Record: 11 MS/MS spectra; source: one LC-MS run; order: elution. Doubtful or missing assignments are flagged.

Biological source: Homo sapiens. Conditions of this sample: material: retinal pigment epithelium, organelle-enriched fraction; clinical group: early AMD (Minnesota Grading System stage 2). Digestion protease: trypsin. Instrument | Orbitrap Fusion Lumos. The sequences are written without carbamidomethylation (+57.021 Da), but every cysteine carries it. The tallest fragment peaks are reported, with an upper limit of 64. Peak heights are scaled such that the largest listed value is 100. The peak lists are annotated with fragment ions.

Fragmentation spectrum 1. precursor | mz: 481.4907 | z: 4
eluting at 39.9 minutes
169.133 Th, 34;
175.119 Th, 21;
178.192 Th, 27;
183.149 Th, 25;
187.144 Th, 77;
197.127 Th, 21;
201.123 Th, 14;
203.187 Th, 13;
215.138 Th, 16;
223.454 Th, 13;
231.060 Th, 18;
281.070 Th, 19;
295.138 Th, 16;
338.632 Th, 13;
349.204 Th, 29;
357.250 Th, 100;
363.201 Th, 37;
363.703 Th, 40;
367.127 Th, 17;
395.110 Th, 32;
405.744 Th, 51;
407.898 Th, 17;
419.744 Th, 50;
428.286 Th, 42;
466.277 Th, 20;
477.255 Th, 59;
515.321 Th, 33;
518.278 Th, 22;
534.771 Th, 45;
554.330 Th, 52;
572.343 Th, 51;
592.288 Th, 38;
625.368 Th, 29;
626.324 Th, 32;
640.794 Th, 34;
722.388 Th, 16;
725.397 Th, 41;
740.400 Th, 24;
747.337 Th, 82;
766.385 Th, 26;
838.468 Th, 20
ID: none found
Precursor neutral mass: 1921.934 Da

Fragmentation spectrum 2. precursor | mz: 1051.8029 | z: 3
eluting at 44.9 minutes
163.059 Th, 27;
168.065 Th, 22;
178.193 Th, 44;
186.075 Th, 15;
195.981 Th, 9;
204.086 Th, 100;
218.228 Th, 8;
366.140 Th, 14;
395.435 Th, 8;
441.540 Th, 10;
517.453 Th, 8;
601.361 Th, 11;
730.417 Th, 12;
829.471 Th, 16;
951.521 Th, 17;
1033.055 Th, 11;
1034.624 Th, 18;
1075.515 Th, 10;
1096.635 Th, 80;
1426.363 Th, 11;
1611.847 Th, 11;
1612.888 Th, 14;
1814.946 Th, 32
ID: not identified
Precursor neutral mass: 3152.387 Da

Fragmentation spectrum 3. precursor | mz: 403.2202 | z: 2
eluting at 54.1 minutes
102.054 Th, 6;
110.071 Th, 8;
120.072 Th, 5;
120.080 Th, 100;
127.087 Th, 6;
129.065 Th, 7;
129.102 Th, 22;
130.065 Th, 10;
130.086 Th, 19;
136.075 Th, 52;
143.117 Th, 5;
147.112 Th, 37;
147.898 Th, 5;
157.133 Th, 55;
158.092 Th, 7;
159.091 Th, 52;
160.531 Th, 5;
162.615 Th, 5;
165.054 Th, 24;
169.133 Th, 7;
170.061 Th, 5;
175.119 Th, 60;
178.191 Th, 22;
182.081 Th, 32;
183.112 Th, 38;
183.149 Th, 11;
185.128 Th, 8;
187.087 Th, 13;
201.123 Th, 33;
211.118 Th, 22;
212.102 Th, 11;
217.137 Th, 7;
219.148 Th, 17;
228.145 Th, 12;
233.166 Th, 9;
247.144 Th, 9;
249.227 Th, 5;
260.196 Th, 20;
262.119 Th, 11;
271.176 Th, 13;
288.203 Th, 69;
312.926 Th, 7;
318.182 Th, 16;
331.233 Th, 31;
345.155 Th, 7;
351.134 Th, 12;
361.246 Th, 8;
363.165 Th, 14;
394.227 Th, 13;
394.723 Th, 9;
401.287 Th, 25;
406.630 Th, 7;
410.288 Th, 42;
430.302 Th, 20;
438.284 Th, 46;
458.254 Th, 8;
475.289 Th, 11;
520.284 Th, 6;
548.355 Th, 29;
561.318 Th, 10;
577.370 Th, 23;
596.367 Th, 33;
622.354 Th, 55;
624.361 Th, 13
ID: none found
Precursor neutral mass: 804.426 Da

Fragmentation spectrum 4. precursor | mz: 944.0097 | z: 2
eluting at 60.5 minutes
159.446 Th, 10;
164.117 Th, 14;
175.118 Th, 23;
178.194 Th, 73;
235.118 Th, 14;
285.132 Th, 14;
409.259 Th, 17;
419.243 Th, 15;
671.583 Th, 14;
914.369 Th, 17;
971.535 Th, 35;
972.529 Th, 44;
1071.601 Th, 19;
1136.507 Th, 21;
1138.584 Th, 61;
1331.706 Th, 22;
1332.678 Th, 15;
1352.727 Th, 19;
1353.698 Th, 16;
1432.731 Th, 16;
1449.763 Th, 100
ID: none found
Precursor neutral mass: 1886.005 Da

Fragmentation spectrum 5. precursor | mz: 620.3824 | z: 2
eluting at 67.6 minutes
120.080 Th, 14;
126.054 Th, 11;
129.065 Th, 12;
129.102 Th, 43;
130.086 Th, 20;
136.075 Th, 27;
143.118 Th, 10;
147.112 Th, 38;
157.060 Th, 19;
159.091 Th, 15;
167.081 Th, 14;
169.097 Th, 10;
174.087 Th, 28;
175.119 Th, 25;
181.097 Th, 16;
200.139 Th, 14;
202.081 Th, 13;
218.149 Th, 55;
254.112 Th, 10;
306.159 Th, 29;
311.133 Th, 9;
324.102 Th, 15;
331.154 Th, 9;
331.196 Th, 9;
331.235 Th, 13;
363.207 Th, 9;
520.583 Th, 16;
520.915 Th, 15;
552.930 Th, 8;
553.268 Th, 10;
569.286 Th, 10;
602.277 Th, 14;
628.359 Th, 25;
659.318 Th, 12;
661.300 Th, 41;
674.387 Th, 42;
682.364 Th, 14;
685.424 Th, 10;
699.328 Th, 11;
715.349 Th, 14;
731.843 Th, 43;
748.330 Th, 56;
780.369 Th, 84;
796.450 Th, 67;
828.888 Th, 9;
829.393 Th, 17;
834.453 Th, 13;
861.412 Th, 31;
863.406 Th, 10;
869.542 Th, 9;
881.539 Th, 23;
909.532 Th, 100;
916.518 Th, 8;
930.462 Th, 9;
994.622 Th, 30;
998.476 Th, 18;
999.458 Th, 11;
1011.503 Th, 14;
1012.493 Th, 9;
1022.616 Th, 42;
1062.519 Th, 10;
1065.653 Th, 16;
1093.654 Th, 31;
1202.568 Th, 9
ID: not identified
Precursor neutral mass: 1238.750 Da
Part of the spectrum fits: NSPPPYGFHLSPEEMR [z=3] - 175.119 is y_1; 202.081 is b_2; 306.159 is y_2; 661.300 is y_5; 748.330 is y_6; 861.412 is y_7; 998.476 is y_8; 1202.568 is y_10

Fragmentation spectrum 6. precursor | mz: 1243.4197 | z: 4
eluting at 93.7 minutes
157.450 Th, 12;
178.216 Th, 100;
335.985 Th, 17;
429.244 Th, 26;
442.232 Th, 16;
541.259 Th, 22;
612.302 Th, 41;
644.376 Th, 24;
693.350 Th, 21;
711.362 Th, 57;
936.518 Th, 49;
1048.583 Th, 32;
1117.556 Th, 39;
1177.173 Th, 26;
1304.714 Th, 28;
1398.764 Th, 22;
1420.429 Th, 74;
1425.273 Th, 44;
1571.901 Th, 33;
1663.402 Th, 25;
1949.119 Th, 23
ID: unidentified
Precursor neutral mass: 4969.650 Da

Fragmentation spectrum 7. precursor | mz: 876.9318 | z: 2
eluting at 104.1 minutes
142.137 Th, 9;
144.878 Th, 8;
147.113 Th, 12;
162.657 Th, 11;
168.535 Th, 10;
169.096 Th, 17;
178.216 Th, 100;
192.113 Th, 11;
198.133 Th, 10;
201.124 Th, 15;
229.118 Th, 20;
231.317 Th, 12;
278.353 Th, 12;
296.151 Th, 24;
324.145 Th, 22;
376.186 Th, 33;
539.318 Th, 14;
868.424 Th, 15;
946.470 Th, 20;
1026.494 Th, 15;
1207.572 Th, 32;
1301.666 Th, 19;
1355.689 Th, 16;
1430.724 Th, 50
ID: no confident match
Precursor neutral mass: 1751.849 Da

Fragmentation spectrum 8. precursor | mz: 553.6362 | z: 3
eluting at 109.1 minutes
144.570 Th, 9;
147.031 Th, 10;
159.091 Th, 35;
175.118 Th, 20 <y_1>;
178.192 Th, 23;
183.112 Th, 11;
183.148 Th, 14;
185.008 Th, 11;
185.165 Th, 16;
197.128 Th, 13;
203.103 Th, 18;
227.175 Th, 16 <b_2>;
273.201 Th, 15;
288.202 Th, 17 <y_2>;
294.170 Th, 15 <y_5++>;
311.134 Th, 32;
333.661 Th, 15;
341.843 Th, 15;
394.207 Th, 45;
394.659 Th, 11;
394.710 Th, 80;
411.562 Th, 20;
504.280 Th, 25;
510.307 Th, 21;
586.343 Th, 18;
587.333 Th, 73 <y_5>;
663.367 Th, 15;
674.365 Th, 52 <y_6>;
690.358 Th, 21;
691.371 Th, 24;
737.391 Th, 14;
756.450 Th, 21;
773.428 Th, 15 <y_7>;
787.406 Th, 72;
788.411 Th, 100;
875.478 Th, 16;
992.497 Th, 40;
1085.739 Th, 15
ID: ILQEMVATVSPAMIR (confidence 90%)
Molecular formula: C72H127N19O21S2; Precursor mass error: -1.7 ppm; Matched intensity: 21%; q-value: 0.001; Protein's organism: Homo sapiens; Precursor neutral mass: 1657.887 Da

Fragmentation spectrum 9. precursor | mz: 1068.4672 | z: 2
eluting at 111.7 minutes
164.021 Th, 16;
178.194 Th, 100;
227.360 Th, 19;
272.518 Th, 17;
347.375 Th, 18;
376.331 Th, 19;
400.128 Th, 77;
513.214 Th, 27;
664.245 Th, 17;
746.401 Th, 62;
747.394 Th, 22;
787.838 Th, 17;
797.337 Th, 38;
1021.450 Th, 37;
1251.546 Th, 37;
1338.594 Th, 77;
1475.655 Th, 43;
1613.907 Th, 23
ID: not identified
Precursor neutral mass: 2134.920 Da

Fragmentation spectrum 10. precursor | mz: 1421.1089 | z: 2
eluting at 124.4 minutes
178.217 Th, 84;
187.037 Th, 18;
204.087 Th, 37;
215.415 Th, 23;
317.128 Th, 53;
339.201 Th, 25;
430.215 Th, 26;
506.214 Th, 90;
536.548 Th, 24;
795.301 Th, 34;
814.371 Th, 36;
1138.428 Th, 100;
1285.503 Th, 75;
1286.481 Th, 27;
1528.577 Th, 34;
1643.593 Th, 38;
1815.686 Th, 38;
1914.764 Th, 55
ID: no reliable match
Precursor neutral mass: 2840.203 Da

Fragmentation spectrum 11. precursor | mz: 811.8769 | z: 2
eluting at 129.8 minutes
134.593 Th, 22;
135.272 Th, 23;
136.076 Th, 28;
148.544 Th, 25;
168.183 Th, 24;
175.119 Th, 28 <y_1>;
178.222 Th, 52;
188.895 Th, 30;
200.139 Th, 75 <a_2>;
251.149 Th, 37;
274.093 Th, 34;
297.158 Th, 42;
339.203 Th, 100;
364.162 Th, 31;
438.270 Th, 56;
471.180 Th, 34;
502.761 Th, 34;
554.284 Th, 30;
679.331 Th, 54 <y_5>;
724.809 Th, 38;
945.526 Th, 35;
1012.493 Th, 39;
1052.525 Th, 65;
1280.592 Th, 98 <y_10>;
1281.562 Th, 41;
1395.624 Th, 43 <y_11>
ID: NLDGPNFWWGNFR (confidence 90%)
Molecular formula: C77H99N21O19; Precursor mass error: -2.1 ppm; Matched intensity: 27%; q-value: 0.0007; Protein's organism: Homo sapiens; Precursor neutral mass: 1621.739 Da